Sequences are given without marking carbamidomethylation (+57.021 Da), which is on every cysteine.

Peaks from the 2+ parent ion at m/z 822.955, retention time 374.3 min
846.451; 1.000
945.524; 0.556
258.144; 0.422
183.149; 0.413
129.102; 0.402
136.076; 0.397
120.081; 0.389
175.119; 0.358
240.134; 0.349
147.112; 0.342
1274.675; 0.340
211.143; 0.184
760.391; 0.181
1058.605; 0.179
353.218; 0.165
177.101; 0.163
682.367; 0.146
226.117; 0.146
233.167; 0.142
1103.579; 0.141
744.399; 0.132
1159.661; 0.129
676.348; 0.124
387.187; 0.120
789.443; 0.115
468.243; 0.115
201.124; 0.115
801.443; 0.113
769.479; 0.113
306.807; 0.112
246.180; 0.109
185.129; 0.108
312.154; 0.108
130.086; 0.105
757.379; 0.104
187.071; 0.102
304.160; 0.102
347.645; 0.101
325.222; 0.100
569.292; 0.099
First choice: VGTLDTLVGLSDDLVK
Est. probability: 99%
Share of listed intensity explained: 57% | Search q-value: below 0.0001 | Source protein: V-type proton ATPase subunit C (TRIADDRAFT_19844, B3RKI5) | Neutral mass: 1643.895 Da
Ions assigned:
y1	147.11
y2	246.18
y6	676.35
y7	789.44
y8	846.45
y9	945.52
y10	1058.61
y11	1159.66
y12	1274.68
b3	258.14
y1-NH3	130.09
b3-H2O	240.13
b4-H2O	353.22
b5-H2O	468.24
b6-H2O	569.29
b7-H2O	682.37
a2	129.10
internal LS	201.12
internal GTLD	387.19

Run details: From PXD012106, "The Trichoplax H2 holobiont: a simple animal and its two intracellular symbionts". Source organism: Trichoplax sp. H2. The sample: material: whole animals. Proteolysis was carried out with trypsin. The measurements used Q Exactive as the mass spectrometer and HCD for fragmentation.